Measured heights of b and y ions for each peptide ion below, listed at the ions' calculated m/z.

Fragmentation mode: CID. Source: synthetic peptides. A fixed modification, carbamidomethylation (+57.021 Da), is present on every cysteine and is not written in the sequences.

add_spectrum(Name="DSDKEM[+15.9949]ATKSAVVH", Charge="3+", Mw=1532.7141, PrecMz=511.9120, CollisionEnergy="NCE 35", peak_list=[(156.077, 100, "y1"), (666.335, 98, "y12^2"), (640.295, 97, "b12^2"), (640.378, 97, "y6"), (689.830, 69, "b13^2"), (608.821, 58, "y11^2"), (406.735, 53, "y8^2"), (480.253, 43, "y9^2"), (894.351, 40, "b8"), (544.774, 35, "y10^2"), (255.145, 31, "y2"), (425.251, 30, "y4"), (575.231, 27, "b5"), (722.266, 26, "b6"), (793.303, 26, "b7"), (446.188, 20, "b4"), (590.761, 16, "b11^2"), (555.243, 13, "b10^2"), (320.692, 13, "y6^2"), (812.462, 13, "y8"), (371.216, 13, "y7^2"), (741.425, 11, "y7"), (354.214, 11, "y3"), (203.066, 10, "b2"), (1022.446, 10, "b9"), (447.679, 9, "b8^2"), (709.851, 8, "y13^2"), (213.129, 7, "y4^2"), (512.283, 7, "y5"), (318.093, 6, "b3"), (256.645, 6, "y5^2"), (959.498, 2, "y9"), (1279.583, 1, "b12"), (1109.478, 1, "b10"), (1180.515, 1, "b11"), (223.598, 1, "b4^2"), (1088.541, 1, "y10"), (288.119, 1, "b5^2"), (1216.635, 1, "y11"), (511.727, 1, "b9^2")])

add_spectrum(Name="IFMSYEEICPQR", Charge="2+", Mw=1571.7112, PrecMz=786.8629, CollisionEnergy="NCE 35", peak_list=[(560.261, 100, "y4"), (400.230, 44, "y3"), (1013.465, 36, "b8"), (1173.495, 31, "b9"), (931.430, 30, "y7"), (1181.526, 21, "y9"), (673.345, 20, "y5"), (802.388, 20, "y6"), (656.787, 17, "y10^2"), (392.200, 15, "b3"), (900.381, 14, "b7"), (1094.494, 13, "y8"), (1312.566, 12, "y10"), (771.338, 7, "b6"), (1398.607, 7, "b11"), (642.296, 7, "b5"), (730.321, 6, "y11^2"), (261.160, 5, "b2"), (479.232, 3, "b4"), (303.178, 1, "y2"), (591.266, 1, "y9^2"), (466.219, 1, "y7^2"), (1459.634, 1, "y11"), (1270.548, 1, "b10")])

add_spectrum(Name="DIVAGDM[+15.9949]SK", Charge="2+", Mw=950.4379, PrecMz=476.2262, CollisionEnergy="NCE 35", peak_list=[(723.334, 100, "y7"), (624.266, 75, "y6"), (553.229, 55, "y5"), (229.118, 44, "b2"), (328.187, 36, "b3"), (399.224, 31, "b4"), (362.171, 29, "y7^2"), (496.207, 6, "y4"), (456.245, 6, "b5"), (418.713, 5, "y8^2"), (381.180, 3, "y3"), (571.272, 3, "b6"), (718.308, 2, "b7"), (312.637, 2, "y6^2"), (805.340, 2, "b8"), (234.145, 2, "y2"), (147.113, 1, "y1"), (836.418, 1, "y8"), (277.118, 1, "y5^2")])

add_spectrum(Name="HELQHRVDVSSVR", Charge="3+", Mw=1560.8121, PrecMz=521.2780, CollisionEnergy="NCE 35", peak_list=[(648.363, 100, "y11^2"), (712.884, 83, "y12^2"), (508.251, 22, "b4"), (508.257, 22, "b8^2"), (547.320, 18, "y5"), (591.821, 16, "y10^2"), (267.109, 14, "b2"), (448.251, 7, "y4"), (662.347, 5, "y6"), (401.209, 5, "b6^2"), (459.262, 4, "y8^2"), (761.415, 4, "y7"), (527.791, 4, "y9^2"), (645.310, 4, "b5"), (175.119, 4, "y1"), (644.823, 3, "b11^2"), (694.357, 3, "b12^2"), (380.193, 3, "b3"), (450.744, 3, "b7^2"), (557.791, 2, "b9^2"), (601.307, 2, "b10^2"), (381.211, 1, "y7^2"), (900.480, 1, "b7"), (323.159, 1, "b5^2"), (361.219, 1, "y3"), (274.164, 1, "y5^2"), (274.187, 1, "y2"), (801.411, 1, "b6"), (181.113, 1, "y3^2"), (917.516, 1, "y8"), (1288.639, 1, "b11"), (1114.575, 1, "b9"), (1015.507, 1, "b8"), (1201.607, 1, "b10"), (1054.575, 1, "y9"), (1182.634, 1, "y10")])

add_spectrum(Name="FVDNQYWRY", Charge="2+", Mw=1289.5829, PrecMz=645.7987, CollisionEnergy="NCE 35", peak_list=[(1044.453, 100, "y7"), (555.262, 77, "b8^2"), (524.262, 62, "y3"), (687.325, 60, "y4"), (338.182, 58, "y2"), (604.273, 24, "b5"), (929.426, 23, "y6"), (247.144, 21, "b2"), (953.415, 19, "b7"), (767.336, 16, "b6"), (815.383, 14, "y5"), (362.171, 10, "b3"), (476.214, 8, "b4"), (522.730, 5, "y7^2"), (1109.516, 5, "b8"), (572.265, 4, "y8^2"), (1143.522, 2, "y8"), (465.217, 1, "y6^2"), (344.166, 1, "y4^2"), (182.081, 1, "y1"), (408.195, 1, "y5^2")])

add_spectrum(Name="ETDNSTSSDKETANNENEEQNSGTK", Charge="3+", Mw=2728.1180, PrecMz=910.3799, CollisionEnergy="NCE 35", peak_list=[(892.401, 100, "y8"), (1041.446, 90, "y19^2"), (1135.486, 46, "y10"), (954.414, 39, "y17^2"), (1006.444, 35, "y9"), (997.930, 35, "y18^2"), (763.358, 31, "y7"), (506.257, 28, "y5"), (1249.529, 28, "y11"), (1250.021, 28, "y23^2"), (797.827, 23, "b15^2"), (634.315, 20, "y6"), (832.853, 15, "y15^2"), (1363.572, 12, "y12"), (862.348, 12, "b16^2"), (768.332, 11, "y14^2"), (682.290, 9, "y12^2"), (1194.476, 8, "b11"), (1366.560, 8, "b13"), (937.338, 7, "b9"), (547.199, 6, "b5"), (305.182, 5, "y3"), (392.214, 5, "y4"), (1112.441, 5, "b20^2"), (983.891, 5, "b18^2"), (625.268, 5, "y11^2"), (568.247, 4, "y10^2"), (648.247, 4, "b6"), (648.265, 4, "b12^2"), (1048.412, 3, "b19^2"), (822.311, 3, "b8"), (346.124, 3, "b3"), (1434.609, 3, "y13"), (740.805, 3, "b14^2"), (896.901, 3, "y16^2"), (460.167, 3, "b4"), (683.784, 2, "b13^2"), (1065.433, 2, "b10"), (1295.523, 2, "b12"), (1212.979, 2, "b22^2"), (735.279, 1, "b7"), (1664.699, 1, "y15"), (1169.463, 1, "b21^2"), (446.704, 1, "y8^2"), (1535.657, 1, "y14")])

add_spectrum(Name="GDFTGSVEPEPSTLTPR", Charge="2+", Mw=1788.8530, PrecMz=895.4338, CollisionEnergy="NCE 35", peak_list=[(997.531, 100, "y9"), (1126.574, 75, "y10"), (771.436, 28, "y7"), (793.336, 27, "b8"), (866.923, 26, "y16^2"), (1019.432, 14, "b10"), (664.294, 12, "b7"), (1225.642, 11, "y11"), (1417.648, 10, "b14"), (1518.696, 9, "b15"), (1312.674, 7, "y12"), (373.219, 7, "y3"), (1369.696, 6, "y13"), (735.875, 4, "y14^2"), (685.352, 3, "y13^2"), (587.351, 3, "y5"), (809.410, 3, "y15^2"), (272.172, 3, "y2"), (1304.564, 3, "b13"), (565.225, 2, "b6"), (499.269, 2, "y9^2"), (674.383, 2, "y6"), (1116.484, 2, "b11"), (421.172, 2, "b4"), (486.303, 2, "y4"), (1203.516, 2, "b12"), (478.193, 2, "b5"), (900.479, 1, "y8"), (656.841, 1, "y12^2"), (613.325, 1, "y11^2"), (1470.743, 1, "y14"), (1615.749, 1, "b16"), (890.389, 1, "b9"), (1617.812, 1, "y15")])

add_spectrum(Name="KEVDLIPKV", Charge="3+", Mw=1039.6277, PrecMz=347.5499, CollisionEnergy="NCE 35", peak_list=[(585.324, 100, "b5"), (343.234, 20, "y3"), (246.181, 7, "y2"), (172.121, 5, "y3^2"), (472.240, 5, "b4"), (228.663, 4, "y4^2"), (456.318, 4, "y4"), (293.166, 2, "b5^2"), (698.408, 2, "b6"), (285.205, 1, "y5^2"), (118.086, 1, "y1"), (398.234, 1, "b7^2"), (569.402, 1, "y5"), (357.213, 1, "b3"), (258.145, 1, "b2"), (462.282, 1, "b8^2"), (179.110, 1, "b3^2"), (392.252, 1, "y7^2")])

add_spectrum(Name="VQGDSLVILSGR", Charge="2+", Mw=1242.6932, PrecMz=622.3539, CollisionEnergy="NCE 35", peak_list=[(1016.573, 100, "y10"), (545.341, 47, "y5"), (432.257, 37, "y4"), (644.409, 33, "y6"), (319.172, 25, "y3"), (228.134, 17, "b2"), (699.367, 16, "b7"), (844.525, 16, "y8"), (812.451, 14, "b8"), (925.535, 13, "b9"), (572.820, 12, "y11^2"), (600.299, 12, "b6"), (757.493, 10, "y7"), (400.183, 7, "b4"), (959.552, 6, "y9"), (232.140, 6, "y2"), (1012.567, 3, "b10"), (285.156, 2, "b3"), (487.215, 2, "b5"), (1144.632, 1, "y11"), (508.790, 1, "y10^2"), (1069.589, 1, "b11"), (175.119, 1, "y1"), (480.280, 1, "y9^2"), (379.250, 1, "y7^2"), (422.766, 1, "y8^2")])

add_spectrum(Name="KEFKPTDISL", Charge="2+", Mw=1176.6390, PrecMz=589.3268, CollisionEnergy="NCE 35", peak_list=[(533.308, 100, "b4"), (480.263, 85, "b8^2"), (523.779, 81, "b9^2"), (645.345, 67, "y6"), (1049.551, 63, "y9"), (959.520, 58, "b8"), (920.509, 47, "y8"), (846.436, 36, "b7"), (405.213, 31, "b3"), (219.134, 29, "y2"), (423.721, 17, "b7^2"), (773.440, 12, "y7"), (387.224, 11, "y7^2"), (258.145, 8, "b2"), (332.218, 7, "y3"), (731.409, 7, "b6"), (1046.552, 6, "b9"), (630.361, 3, "b5"), (548.293, 2, "y5"), (366.208, 1, "b6^2"), (447.245, 1, "y4"), (525.279, 1, "y9^2")])